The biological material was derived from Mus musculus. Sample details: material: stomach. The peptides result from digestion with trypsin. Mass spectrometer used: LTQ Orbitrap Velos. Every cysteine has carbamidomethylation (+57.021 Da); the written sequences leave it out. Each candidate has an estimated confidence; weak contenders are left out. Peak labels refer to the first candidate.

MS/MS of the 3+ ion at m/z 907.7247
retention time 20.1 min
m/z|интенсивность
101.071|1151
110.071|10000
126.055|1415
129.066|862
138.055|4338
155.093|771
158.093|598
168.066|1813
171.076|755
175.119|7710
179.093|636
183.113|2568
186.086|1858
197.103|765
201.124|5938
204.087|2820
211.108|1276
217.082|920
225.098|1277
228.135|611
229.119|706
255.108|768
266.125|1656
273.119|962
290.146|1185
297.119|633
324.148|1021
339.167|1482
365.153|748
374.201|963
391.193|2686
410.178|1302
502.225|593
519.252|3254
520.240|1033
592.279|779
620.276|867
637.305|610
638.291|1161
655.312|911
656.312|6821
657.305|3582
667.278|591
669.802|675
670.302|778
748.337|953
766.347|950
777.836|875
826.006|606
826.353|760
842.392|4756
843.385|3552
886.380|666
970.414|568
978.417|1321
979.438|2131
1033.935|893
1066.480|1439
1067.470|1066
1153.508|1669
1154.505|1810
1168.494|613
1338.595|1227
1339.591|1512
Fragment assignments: 175.119: y1; 290.146: y2; 391.193: y3; 519.252: y4; 656.312: y5; 842.392: y6; 1066.480: y8; 1153.508: y9; 1338.595: y11; 669.802: y11^2+; 777.836: y13^2+; 978.417: y17^2+; 229.119: b2; 638.291: b6; 766.347: b7; 158.093: y1-NH3; 273.119: y2-NH3; 502.225: y4-NH3; 826.353: y14-H2O^2+; 1033.935: y18-NH3^2+; 211.108: b2-H2O; 339.167: b3-H2O; 620.276: b6-H2O; 748.337: b7-H2O; 201.124: a2; 186.086: int QG; 197.103: int SH-CO; 217.082: int TD; 225.098: int SH; 228.135: int VQ; 266.125: int HQ; 324.148: int HW; 410.178: int QGSH; 101.071: immonium Q; 110.071: immonium H; 670.302: y11^2+ M+1; 1154.505: y9 M+1; 1339.591: y11 M+1
Peptide matches: {"EVQGSHQGQTDSQ[+0.9840]GQSSHWHQTDR": 0.80, "EVQGSHQGQ[+0.9840]TDSQGQSSHWHQTDR": 0.10, "EVQGSHQGQTDSQGQ[+0.9840]SSHWHQTDR": 0.05}
Source protein: Repetin (Rptn, P97347) | Protein's organism: Mus musculus